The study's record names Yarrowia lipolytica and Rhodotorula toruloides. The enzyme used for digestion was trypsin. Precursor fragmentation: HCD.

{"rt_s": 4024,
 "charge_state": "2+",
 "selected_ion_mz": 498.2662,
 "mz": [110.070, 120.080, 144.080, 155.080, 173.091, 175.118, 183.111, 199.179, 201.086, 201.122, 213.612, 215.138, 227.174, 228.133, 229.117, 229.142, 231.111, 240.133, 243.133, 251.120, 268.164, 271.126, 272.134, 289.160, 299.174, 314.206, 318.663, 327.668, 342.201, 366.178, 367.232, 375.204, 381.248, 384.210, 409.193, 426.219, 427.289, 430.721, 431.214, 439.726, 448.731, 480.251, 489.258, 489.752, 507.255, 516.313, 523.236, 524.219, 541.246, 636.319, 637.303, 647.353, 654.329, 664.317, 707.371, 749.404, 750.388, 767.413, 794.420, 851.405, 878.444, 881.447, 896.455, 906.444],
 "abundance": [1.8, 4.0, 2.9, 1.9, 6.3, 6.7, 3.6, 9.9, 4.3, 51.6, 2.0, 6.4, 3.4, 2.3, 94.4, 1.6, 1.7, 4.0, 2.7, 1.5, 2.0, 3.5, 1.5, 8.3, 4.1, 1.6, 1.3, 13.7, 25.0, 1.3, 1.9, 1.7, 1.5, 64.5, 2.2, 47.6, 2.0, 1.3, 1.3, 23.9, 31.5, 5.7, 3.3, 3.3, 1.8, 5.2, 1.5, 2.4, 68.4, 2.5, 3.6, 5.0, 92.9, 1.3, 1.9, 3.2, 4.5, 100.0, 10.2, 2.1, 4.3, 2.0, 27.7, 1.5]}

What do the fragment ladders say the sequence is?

Precursor neutral mass is 994.518 Da (m/z 498.2662, charge state 2+).

y series | from C-terminus | start H2O + H+ (19.018):
y1 175.118: +156.100 = R
y2 289.160: +114.042 = N
y3 426.219: +137.059 = H
y4 541.246: +115.027 = D
y5 654.329: +113.083 = L/I
y6 767.413: +113.084 = L/I
y7 896.455: +129.042 = E
Last y ion to MH+: 99.07 = V

The b series is read from the N-terminus and starts from a proton (1.007):
b2 229.117: +228.110 = possibly D + L/I, or E + V, or M + P
b3 342.201: +113.084 = L/I
b? 707.371: +365.170 = a gap (residues unknown)
What is left from the last b ion to MH+ less water: 270.14 = possibly N + R

Sequence matched: VEIIDHNR (theoretical mass 994.520 Da). The masses do not tell L from I, so that choice is not read from the ladders.

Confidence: 99%
Fragment ions: 110.070 is Imm-H, 175.118 is y1, 199.179 is internal-II-CO, 201.122 is a2, 215.138 is internal-EI-CO, 227.174 is internal-II, 229.117 is b2, 243.133 is internal-EI, 271.126 is y4²⁺, 272.134 is y2-NH3, 289.160 is y2, 314.206 is a3, 318.663 is y5-H2O²⁺, 327.668 is y5²⁺, 342.201 is b3, 366.178 is internal-IDH, 375.204 is y6-H2O²⁺, 384.210 is y6²⁺, 409.193 is y3-NH3, 426.219 is y3, 439.726 is y7-H2O²⁺, 448.731 is y7²⁺, 489.258 is p-H2O²⁺, 489.752 is p-NH3²⁺, 523.236 is y4-H2O, 524.219 is y4-NH3, 541.246 is y4, 636.319 is y5-H2O, 637.303 is y5-NH3, 654.329 is y5, 707.371 is b6, 749.404 is y6-H2O, 750.388 is y6-NH3, 767.413 is y6, 878.444 is y7-H2O, 896.455 is y7